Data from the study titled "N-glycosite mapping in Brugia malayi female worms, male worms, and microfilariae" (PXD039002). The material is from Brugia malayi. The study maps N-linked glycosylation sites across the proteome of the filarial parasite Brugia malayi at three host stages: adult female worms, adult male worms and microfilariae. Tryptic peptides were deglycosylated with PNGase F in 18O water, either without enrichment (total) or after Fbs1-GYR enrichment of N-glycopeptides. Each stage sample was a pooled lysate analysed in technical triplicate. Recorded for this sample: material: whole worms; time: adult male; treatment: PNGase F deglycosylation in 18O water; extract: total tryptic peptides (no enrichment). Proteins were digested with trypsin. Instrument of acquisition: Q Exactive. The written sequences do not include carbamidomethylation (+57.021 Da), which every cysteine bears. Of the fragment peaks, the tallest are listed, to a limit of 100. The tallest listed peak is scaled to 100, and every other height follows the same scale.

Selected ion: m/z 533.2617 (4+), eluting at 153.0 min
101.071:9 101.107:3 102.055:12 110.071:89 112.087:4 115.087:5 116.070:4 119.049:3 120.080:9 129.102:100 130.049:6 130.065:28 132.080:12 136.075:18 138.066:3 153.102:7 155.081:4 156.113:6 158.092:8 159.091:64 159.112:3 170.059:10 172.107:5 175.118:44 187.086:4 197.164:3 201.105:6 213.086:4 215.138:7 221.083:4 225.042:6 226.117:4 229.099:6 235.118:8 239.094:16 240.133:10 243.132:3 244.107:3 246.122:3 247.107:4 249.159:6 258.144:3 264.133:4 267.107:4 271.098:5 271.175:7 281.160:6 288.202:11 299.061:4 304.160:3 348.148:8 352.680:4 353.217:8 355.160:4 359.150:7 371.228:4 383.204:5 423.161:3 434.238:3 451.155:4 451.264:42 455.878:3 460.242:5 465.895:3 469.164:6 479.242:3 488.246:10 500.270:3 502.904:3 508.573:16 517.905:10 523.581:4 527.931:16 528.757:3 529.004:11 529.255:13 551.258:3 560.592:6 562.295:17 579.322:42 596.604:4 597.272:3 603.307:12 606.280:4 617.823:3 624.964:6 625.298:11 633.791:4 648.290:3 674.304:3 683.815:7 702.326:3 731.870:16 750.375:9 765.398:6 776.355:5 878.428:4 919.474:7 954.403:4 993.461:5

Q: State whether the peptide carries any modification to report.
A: Yes, the peptide carries acetylation on the N-terminus.

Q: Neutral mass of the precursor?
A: First m/z − 1.00728, then × 4: 2129.018 Da.

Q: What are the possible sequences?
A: (ac)-SKLESDHEKDPGWQYLR
Certainty: 99%

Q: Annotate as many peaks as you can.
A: {"y1": 175.12, "y2": 288.20, "y3": 451.26, "y4": 579.32, "y5": 765.40, "y5++": 383.20, "y7": 919.47, "y7++": 460.24, "y15+++": 624.96, "b1": 130.05, "b2": 258.14, "b3": 371.23, "b4": 500.27, "b6": 702.33, "b10++": 606.28, "b12+++": 455.88, "b13++": 776.36, "b13+++": 517.91, "b14+++": 560.59, "y1-NH3": 158.09, "y2-NH3": 271.18, "y3-NH3": 434.24, "y4-NH3": 562.30, "b2-H2O": 240.13, "b3-H2O": 353.22, "b10-H2O++": 597.27, "b12-H2O++": 674.30, "a1": 102.06, "p-H2O++++": 528.76, "p-NH3++++": 529.00, "internal-PG": 155.08, "internal-DP": 213.09, "internal-LE-CO": 215.14, "internal-LE": 243.13, "internal-GW": 244.11, "internal-HE": 267.11, "internal-ESDH": 469.16, "imm Q": 101.07, "imm K": 101.11, "imm H": 110.07, "imm R-NH3": 112.09, "imm Y": 136.08, "imm W": 159.09, "p-NH3++++ isotope": 529.26, "y15+++ isotope": 625.30}
Apparently also in the isolation window: HPMIKDQFGEIER, charge 3, m/z 533.94; its peaks: b2 235.12, y2 304.16, b4 479.24, y5 603.31, y6 750.38, y7 878.43, y8 993.46